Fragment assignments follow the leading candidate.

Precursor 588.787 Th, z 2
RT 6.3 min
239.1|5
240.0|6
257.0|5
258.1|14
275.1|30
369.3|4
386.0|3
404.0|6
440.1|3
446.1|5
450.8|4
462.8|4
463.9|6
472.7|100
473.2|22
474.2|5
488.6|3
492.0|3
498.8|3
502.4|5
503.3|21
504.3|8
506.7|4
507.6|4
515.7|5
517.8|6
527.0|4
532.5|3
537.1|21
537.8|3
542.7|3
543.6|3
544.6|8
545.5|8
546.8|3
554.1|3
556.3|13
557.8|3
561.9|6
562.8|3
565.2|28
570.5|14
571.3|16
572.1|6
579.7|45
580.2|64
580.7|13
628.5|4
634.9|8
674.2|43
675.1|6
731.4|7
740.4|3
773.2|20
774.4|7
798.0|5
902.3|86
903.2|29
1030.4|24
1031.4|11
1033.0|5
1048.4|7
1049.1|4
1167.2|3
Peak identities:
* 275.1 = y2
* 404.0 = y3
* 503.3 = y4
* 731.4 = y6
* 472.7 = y8(2+)
* 537.1 = y9(2+)
* 446.1 = b4
* 674.2 = b6
* 773.2 = b7
* 902.3 = b8
* 1030.4 = b9
* 257.0 = y2-H2O
* 258.1 = y2-NH3
* 386.0 = y3-H2O
* 580.2 = precursor-H2O(2+)
* 504.3 = y4 isotope
* 675.1 = b6 isotope
* 903.2 = b8 isotope
* 1031.4 = b9 isotope
Candidate peptides:
- CEGRVEVEQK, 0.99
Molecular formula: C47H81N15O18S
Backbone bonds with an ion: 7 of 9
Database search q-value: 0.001
Protein match: CD5 antigen-like (CD5L, O43866)
Species: Homo sapiens
Order taken from the database: G3-R4, V5-E6

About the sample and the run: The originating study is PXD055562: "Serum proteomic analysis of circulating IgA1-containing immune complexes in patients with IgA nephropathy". This sample is of Homo sapiens origin. The peptides result from digestion with trypsin. The peptides were measured on LTQ Orbitrap Velos. Expect fragment mass errors of up to 0.5 m/z.